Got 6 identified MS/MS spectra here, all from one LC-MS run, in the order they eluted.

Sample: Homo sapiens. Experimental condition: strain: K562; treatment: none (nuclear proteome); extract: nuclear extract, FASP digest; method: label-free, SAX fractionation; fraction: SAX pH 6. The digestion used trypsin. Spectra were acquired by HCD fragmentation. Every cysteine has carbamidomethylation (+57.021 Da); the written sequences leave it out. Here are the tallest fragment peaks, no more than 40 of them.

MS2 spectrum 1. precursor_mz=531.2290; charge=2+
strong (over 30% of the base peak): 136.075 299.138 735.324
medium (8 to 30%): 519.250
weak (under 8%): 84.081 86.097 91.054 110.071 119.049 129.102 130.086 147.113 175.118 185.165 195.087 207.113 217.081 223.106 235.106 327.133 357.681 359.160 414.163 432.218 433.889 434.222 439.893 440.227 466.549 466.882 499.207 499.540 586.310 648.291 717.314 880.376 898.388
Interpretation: YYSESQER
Reliability: very strong
Alternatives: none in contention
Mass error: -2.5 ppm; Explained intensity: 78%; Protein match: 3'-5' RNA nuclease TATDN2 (TATDN2, Q93075); Order not fixed by the main ion series: Q6-E7
Ions assigned: 136.075: immonium Y; 175.118: y1; 217.081: int(SE); 299.138: a2; 327.133: b2; 359.160: y6-18^2+; 414.163: b3; 432.218: y3; 519.250: y4; 648.291: y5; 717.314: y6-18; 735.324: y6; 880.376: y7-18; 898.388: y7

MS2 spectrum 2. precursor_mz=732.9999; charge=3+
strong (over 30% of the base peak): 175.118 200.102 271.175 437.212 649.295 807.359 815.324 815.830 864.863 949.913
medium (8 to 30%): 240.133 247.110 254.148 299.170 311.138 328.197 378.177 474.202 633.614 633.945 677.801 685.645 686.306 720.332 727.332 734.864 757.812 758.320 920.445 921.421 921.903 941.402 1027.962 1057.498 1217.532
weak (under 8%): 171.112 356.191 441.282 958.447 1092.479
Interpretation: AAGVGLVDCHCHLSAPDFDR
Reliability: very strong
Alternatives: none in contention
Mass error: -2.8 ppm; Explained intensity: 78%; Protein match: Deoxyribonuclease TATDN3 (TATDN3, Q17R31); Order not fixed by the main ion series: P16-D17, F18-D19
Ions assigned: 171.112: int(GL); 175.118: y1; 200.102: b3; 271.175: a4; 299.170: b4; 328.197: a5; 356.191: b5; 437.212: y3; 649.295: y5; 677.801: y11^2+; 685.645: y18^3+; 720.332: y6; 727.332: precursor-17^3+; 757.812: y12^2+; 758.320: y12^2+ M+1; 807.359: y7; 815.324: y13^2+; 815.830: y13^2+ M+1; 864.863: y14^2+; 920.445: y8; 941.402: y16-17^2+; 949.913: y16^2+; 1027.962: y18^2+; 1057.498: y9; 1217.532: y10

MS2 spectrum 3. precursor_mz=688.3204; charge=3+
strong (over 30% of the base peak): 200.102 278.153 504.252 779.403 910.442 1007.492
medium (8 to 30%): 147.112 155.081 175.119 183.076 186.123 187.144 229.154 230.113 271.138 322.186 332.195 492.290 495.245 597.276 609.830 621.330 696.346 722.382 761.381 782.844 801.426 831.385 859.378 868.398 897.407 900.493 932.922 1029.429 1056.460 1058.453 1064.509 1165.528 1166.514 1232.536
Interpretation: LTHNMVN(+0.98)GMGPMGTEGLFR
Reliability: very strong
Alternatives: none in contention
Mass error: -2.0 ppm; Explained intensity: 57%; Protein match: Serine/threonine-protein kinase ATR (ATR, Q13535); Order not fixed by the main ion series: L1-M5, N7-G8, G16-L17
Ions assigned: 155.081: int(GP); 175.119: y1; 187.144: a2; 322.186: y2; 492.290: y4; 495.245: y9-18^2+; 504.252: y9^2+; 597.276: b5; 621.330: y5; 696.346: b6; 722.382: y6; 761.381: y7-18; 779.403: y7; 868.398: b8; 910.442: y8; 1007.492: y9; 1056.460: b10; 1064.509: y10

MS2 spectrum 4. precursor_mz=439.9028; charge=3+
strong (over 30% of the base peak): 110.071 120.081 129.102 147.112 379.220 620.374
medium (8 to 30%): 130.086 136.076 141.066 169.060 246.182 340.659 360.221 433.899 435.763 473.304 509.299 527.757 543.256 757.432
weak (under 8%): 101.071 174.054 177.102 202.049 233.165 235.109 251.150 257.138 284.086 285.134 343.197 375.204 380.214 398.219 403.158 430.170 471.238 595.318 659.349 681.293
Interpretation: QGDFLHFLNVK
Reliability: very strong
Alternatives: none in contention
Mass error: -0.9 ppm; Explained intensity: 90%; Protein match: E3 SUMO-protein ligase KIAA1586 (KIAA1586, Q9HCI6); Order not fixed by the main ion series: G2-D3
Ions assigned: 101.071: a1; 110.071: immonium H; 120.081: immonium F; 129.102: y1-18; 130.086: y1-17; 147.112: y1; 169.060: b2-17; 246.182: y2; 251.150: int(LH); 257.138: int(HF-28); 284.086: b3-17; 285.134: int(HF); 340.659: b6-18^2+; 343.197: y3-17; 360.221: y3; 375.204: int(FLN); 379.220: y6^2+; 398.219: int(FLH); 430.170: b4-18; 433.899: precursor-18^3+; 435.763: y7^2+; 473.304: y4; 509.299: y8^2+; 527.757: b9-18^2+; 543.256: b5-18; 595.318: y10^2+; 620.374: y5; 659.349: precursor^2+; 681.293: b6-17; 757.432: y6

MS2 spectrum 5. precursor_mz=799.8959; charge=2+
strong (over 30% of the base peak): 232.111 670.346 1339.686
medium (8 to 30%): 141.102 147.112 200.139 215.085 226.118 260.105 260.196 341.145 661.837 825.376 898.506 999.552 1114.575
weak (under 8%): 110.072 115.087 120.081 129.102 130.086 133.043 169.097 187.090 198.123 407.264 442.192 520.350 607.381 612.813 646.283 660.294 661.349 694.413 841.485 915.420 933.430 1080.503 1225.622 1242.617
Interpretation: CVPQDTGFSSLFLK
Reliability: very strong
Alternatives: none in contention
Mass error: -2.4 ppm; Explained intensity: 83%; Protein match: Integrator complex subunit 1 (INTS1, Q8N201); Order not fixed by the main ion series: C1-V2, P3-Q4
Ions assigned: 120.081: immonium F; 129.102: y1-18; 130.086: y1-17; 133.043: a1; 147.112: y1; 198.123: int(PQ-28); 226.118: int(PQ); 232.111: a2; 260.105: b2; 260.196: y2; 341.145: int(PQD); 407.264: y3; 442.192: int(PQDT); 520.350: y4; 607.381: y5; 612.813: y11-18^2+; 646.283: int(PQDTGF); 661.837: y12-17^2+; 670.346: y12^2+; 694.413: y6; 841.485: y7; 898.506: y8; 999.552: y9; 1114.575: y10; 1339.686: y12

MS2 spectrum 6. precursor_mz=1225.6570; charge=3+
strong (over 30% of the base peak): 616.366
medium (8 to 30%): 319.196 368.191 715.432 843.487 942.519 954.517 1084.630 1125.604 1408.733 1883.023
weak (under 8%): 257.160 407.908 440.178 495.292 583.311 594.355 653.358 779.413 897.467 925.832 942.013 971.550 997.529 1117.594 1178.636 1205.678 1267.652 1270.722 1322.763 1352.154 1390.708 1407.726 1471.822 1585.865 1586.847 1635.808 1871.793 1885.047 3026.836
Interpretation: DSTPVIANVVSLASAPAAQPTVNSNSVLQGAVPTVTAK
Reliability: strong
Alternatives: none in contention
Mass error: -1.0 ppm; Explained intensity: 77%; Protein match: Zinc finger MYM-type protein 4 (ZMYM4, Q5VZL5); Order not fixed by the main ion series: D1-V9, V10-A15, P16-Q19, P20-V22, S24-N25, S26-V27, G30-A31, P33-V35, T36-K38
Ions assigned: 319.196: y3; 368.191: int(PAAQ); 495.292: int(PVIAN); 594.355: int(PVIANV); 616.366: y6; 715.432: y7; 843.487: y9; 897.467: b9; 942.013: y19^2+; 942.519: y19^2+ M+1; 954.517: y10-17; 971.550: y10; 997.529: y20-17^2+; 1084.630: y11; 1125.604: y23^2+; 1178.636: b12-18; 1270.722: y13; 1408.733: b15-17; 1471.822: y15; 1585.865: y16; 1883.023: y19